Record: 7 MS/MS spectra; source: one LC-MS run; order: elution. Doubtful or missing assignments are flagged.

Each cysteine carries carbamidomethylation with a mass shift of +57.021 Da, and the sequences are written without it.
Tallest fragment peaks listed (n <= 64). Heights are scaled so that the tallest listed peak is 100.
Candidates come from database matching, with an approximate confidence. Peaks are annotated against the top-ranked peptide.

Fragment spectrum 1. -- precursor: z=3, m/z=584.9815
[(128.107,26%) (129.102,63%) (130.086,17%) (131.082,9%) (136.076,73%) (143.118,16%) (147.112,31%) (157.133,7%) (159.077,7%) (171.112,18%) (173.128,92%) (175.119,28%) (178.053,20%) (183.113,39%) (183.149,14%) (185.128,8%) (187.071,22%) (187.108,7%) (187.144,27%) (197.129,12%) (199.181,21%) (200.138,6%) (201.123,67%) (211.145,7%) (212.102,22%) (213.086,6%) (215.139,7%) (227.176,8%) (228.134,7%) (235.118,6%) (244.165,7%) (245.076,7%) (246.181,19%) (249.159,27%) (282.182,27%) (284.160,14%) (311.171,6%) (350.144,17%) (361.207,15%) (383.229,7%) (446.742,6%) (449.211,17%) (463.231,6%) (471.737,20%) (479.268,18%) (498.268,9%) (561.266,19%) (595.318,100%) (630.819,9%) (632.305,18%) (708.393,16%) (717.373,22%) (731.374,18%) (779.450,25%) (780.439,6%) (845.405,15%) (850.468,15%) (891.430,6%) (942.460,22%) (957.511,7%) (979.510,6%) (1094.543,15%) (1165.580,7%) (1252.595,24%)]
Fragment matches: [(129.102, "y1-H2O"), (130.086, "y1-NH3"), (131.082, "int. SA-CO"), (147.112, "y1"), (157.133, "int. AL-CO"), (159.077, "int. SA"), (173.128, "a2"), (183.113, "b2-H2O"), (183.149, "int. LP-CO"), (185.128, "int. AL"), (187.071, "int. AD"), (187.108, "int. VS"), (201.123, "b2"), (211.145, "int. LP"), (235.118, "int. PH"), (245.076, "int. DE"), (246.181, "y2"), (282.182, "b3-H2O"), (350.144, "int. PHD"), (361.207, "y3"), (383.229, "b4-H2O"), (449.211, "int. PHDV"), (463.231, "int. LPHD"), (498.268, "y4"), (595.318, "y5"), (708.393, "y6"), (779.450, "y7"), (850.468, "y8"), (979.510, "y9"), (1094.543, "y10"), (1165.580, "y11"), (1252.595, "y12")]
First choice: VTVTVSADEAALPHDVK as its M+1 isotope [99%]

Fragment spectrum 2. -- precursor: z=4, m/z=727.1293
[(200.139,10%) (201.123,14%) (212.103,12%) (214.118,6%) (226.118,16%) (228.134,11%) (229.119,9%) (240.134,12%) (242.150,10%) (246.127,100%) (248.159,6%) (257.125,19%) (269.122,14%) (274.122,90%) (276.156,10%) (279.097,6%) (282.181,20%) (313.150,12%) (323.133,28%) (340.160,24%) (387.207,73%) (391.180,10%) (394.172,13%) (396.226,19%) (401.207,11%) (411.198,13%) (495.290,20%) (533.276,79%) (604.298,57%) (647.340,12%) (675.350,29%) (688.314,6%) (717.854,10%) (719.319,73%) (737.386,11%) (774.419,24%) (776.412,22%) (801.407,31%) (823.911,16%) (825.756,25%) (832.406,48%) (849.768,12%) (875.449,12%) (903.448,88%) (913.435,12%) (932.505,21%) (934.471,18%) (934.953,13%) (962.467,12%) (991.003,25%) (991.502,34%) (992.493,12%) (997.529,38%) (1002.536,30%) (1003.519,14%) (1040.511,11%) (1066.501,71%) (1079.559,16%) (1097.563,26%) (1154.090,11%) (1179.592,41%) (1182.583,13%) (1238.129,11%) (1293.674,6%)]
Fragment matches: [(226.118, "int. APG"), (240.134, "int. APA"), (242.150, "int. VAA"), (248.159, "y2"), (257.125, "b3"), (282.181, "int. PAI"), (340.160, "b4-H2O"), (396.226, "int. PAIN"), (411.198, "b5-H2O"), (495.290, "int. PAINV"), (533.276, "y5"), (647.340, "y12^2+"), (675.350, "y7"), (774.419, "y8"), (825.756, "y23^3+"), (903.448, "y9"), (934.471, "y17^2+"), (991.003, "y18^2+"), (991.502, "y18^2+ isotope"), (992.493, "b19-NH3^2+"), (1002.536, "y10"), (1097.563, "y20^2+"), (1154.090, "y21^2+"), (1238.129, "y23^2+"), (1293.674, "y12")]
First choice: ANATAPAINVIESDKDYKVEVAAPGMTK as its M+2 isotope [90%]

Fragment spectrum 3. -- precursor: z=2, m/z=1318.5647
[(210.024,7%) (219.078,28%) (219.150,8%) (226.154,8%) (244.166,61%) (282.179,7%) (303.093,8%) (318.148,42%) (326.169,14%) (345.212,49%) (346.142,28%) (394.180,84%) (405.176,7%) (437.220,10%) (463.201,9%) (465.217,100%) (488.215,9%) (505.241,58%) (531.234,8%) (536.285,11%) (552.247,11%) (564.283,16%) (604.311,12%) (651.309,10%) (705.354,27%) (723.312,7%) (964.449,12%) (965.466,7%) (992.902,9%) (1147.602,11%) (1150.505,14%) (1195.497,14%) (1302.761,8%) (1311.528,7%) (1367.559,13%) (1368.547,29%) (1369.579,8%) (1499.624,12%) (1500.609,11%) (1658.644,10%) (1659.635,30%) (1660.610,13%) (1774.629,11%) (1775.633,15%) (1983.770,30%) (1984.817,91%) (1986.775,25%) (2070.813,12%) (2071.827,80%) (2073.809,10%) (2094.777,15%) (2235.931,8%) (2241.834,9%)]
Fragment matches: [(219.150, "a2"), (318.148, "int. VM(ox)A"), (326.169, "int. PLD"), (345.212, "y3"), (394.180, "b3"), (405.176, "int. M(ox)AVS"), (437.220, "a4"), (465.217, "b4"), (488.215, "y4-NH3"), (505.241, "y4"), (536.285, "a5"), (564.283, "b5"), (604.311, "y5"), (651.309, "b6"), (705.354, "y6"), (964.449, "y8"), (1150.505, "y10"), (1367.559, "y12"), (1658.644, "y14"), (1659.635, "y14 isotope"), (2070.813, "y18"), (2071.827, "y18 isotope")]
First choice: FVM(ox)AVSPLDCMGCGECVTVCPTK as its M+2 isotope [98%]

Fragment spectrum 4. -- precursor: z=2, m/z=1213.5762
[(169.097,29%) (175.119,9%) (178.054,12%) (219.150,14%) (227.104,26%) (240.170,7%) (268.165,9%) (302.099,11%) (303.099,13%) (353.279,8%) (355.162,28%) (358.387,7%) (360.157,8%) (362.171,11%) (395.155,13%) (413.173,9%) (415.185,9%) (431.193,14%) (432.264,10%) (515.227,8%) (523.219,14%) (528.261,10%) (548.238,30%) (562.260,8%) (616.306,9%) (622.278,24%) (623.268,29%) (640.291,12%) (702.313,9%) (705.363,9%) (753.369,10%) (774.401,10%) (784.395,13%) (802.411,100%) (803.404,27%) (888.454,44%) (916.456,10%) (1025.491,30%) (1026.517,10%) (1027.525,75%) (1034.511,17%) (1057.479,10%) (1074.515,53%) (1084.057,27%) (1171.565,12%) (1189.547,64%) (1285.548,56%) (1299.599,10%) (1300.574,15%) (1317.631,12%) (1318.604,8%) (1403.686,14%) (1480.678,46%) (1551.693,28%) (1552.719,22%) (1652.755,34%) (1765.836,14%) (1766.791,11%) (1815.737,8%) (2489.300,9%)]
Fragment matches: [(219.150, "a2"), (302.099, "int. DAD"), (362.171, "b3"), (415.185, "int. DADL"), (432.264, "y3"), (548.238, "b5"), (705.363, "y6"), (774.401, "b7"), (784.395, "y7-H2O"), (802.411, "y7"), (916.456, "y8"), (1057.479, "y10-NH3"), (1074.515, "y10"), (1189.547, "y11"), (1299.599, "y12-H2O"), (1300.574, "y12-NH3"), (1317.631, "y12"), (1480.678, "y13"), (1551.693, "y14"), (1652.755, "y15"), (1765.836, "y16")]
First choice: FVDADLLTAYQN(deam)GTNPGTDWVK [99%]

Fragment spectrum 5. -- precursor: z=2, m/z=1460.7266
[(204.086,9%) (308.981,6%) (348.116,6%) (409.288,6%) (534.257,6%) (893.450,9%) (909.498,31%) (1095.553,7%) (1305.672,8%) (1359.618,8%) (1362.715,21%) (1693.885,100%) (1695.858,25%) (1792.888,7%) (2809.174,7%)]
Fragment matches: [(909.498, "y8"), (1095.553, "y10"), (1362.715, "y13"), (1693.885, "y16")]
First choice: LSFEEGVDSYVPYAGPLADGVQTTLYK as its M+1 isotope [60%]

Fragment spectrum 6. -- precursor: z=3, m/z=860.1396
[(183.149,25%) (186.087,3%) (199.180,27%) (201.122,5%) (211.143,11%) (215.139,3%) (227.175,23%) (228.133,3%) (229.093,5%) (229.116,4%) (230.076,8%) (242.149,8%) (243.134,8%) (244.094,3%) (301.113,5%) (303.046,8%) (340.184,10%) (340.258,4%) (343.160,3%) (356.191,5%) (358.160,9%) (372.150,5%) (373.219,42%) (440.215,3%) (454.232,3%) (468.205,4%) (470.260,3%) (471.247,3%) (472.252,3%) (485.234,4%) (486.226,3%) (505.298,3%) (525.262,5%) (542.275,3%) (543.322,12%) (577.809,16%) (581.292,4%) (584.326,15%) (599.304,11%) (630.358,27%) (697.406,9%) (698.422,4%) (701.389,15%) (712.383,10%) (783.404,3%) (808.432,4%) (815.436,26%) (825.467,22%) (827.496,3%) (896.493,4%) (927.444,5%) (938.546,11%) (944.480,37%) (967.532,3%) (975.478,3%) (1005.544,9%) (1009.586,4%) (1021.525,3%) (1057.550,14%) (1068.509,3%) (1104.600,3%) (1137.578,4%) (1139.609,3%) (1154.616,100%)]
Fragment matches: [(183.149, "int. LP-CO"), (186.087, "int. AN"), (199.180, "a2"), (201.122, "int. DL-CO"), (211.143, "int. LP"), (215.139, "int. IE-CO"), (227.175, "b2"), (229.116, "int. DL"), (230.076, "int. ND"), (242.149, "int. LQ"), (243.134, "int. IE"), (244.094, "int. EN"), (301.113, "int. AND"), (340.184, "int. PIE"), (340.258, "b3"), (343.160, "int. NDL"), (356.191, "y3-NH3"), (358.160, "int. IED"), (372.150, "int. AAND"), (373.219, "y3"), (440.215, "int. NDLP"), (470.260, "int. DLQI"), (525.262, "int. PIENA"), (543.322, "y5"), (577.809, "y11^2+"), (584.326, "b5"), (630.358, "y6"), (697.406, "b6"), (701.389, "y7"), (808.432, "b7-NH3"), (815.436, "y8"), (825.467, "b7"), (927.444, "y9-NH3"), (938.546, "b8"), (944.480, "y9"), (1009.586, "b9"), (1057.550, "y10"), (1137.578, "y11-NH3"), (1154.616, "y11")]
First choice: LIIEDLQIAANDLPIENASGLPTR as its M+2 isotope [85%]; else LIIEDLQIAAN(deam)DLPIENASGLPTR as its M+1 isotope [15%]
The 1 Da shift has two readings: isotope or deamidation.

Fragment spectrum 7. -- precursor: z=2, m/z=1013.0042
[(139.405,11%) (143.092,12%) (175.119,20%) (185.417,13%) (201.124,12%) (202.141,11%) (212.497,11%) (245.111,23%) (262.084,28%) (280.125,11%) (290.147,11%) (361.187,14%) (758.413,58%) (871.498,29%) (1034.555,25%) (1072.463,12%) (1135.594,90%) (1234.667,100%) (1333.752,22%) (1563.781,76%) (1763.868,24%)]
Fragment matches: [(175.119, "y1"), (201.124, "int. SL"), (262.084, "b2"), (290.147, "y2"), (361.187, "y3"), (758.413, "y7"), (871.498, "y8"), (1034.555, "y9"), (1135.594, "y10"), (1234.667, "y11"), (1333.752, "y12"), (1563.781, "y14")]
First choice: NM(ox)SLDDVVTYIAQVVAN(deam)R [98%]

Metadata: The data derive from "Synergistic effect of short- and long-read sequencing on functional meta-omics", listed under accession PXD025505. The study compares short-read, long-read and hybrid metagenomic assemblies for gene and protein prediction. For one human fecal sample from a healthy volunteer, metatranscriptomic and metaproteomic data were used to check the metagenome-based protein predictions. The single metaproteomic run is searched against the predicted protein databases. The sample: organism: human gut metagenome; material: feces; clinical group: healthy; extract: protein fraction from sequential DNA/RNA/protein extraction, in-gel tryptic digest. The proteins underwent trypsin digestion. Spectrometer: Q Exactive HF.